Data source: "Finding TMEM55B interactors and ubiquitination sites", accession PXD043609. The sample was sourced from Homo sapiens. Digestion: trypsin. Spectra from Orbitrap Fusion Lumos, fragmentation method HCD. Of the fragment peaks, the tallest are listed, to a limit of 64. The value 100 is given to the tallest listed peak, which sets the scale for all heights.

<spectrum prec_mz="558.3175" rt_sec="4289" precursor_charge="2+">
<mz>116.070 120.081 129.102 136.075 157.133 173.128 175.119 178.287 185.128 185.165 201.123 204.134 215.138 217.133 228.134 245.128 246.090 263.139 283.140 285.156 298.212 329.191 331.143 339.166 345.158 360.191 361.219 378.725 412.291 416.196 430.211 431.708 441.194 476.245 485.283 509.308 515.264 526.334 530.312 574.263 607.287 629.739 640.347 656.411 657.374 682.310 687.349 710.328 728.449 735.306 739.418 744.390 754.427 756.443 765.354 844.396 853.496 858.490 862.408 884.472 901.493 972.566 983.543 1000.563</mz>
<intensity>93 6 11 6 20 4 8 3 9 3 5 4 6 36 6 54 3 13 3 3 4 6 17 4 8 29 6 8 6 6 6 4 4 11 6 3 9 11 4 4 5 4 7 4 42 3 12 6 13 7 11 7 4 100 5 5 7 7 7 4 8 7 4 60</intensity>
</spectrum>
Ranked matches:
1. KLAVNMVPFP 99%
PTMs: none | Elemental formula: C53H86N12O12S | Precursor error: -0.4 ppm | Observed mass: 1114.620 Da
Explained peaks:
| m/z | ion |
|---|---|
| 756.443 | b7 |
| 116.070 | y1 |
| 1000.563 | b9 |
| 245.128 | y2-H2O |
| 657.374 | b6 |
| 360.191 | y3 |
| 157.133 | int. LA-CO |
| 728.449 | a7 |
| 263.139 | y2 |
| 526.334 | b5 |
| 739.418 | b7-NH3 |
| 185.128 | int. LA |
| 378.725 | b7²⁺ |
| 345.158 | int. VNM |
| 640.347 | b6-NH3 |
| 972.566 | a9 |
| 853.496 | b8 |
| 120.081 | F immonium |
| 412.291 | b4 |
| 416.196 | int. AVNM |
| 329.191 | b6²⁺ |
| 983.543 | b9-NH3 |
| 509.308 | b5-NH3 |
| 246.090 | int. NM |
| 285.156 | int. AVN |